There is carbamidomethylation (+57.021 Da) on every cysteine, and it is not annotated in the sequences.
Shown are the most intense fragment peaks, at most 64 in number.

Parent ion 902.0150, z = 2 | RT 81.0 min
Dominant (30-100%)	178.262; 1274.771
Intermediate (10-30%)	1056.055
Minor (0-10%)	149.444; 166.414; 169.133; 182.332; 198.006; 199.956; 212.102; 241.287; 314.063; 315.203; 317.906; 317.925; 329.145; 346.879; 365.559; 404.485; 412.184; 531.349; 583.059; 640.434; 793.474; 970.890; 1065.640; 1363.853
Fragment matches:
mz,ion
1274.77,y12
531.35,y5
793.47,y7
Candidate: VAEQTPLSALYVASLIK - 0.60 / other - 0.40
Neutral mass: 1802.015 Da

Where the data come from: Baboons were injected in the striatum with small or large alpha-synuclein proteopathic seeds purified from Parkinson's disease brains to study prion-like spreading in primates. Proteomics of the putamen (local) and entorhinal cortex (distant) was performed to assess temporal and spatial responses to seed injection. Conditions of this sample: organism: Papio (baboon). The enzyme used for digestion was trypsin. The mass spectrometer used was Orbitrap Fusion Lumos, with HCD as the fragmentation method.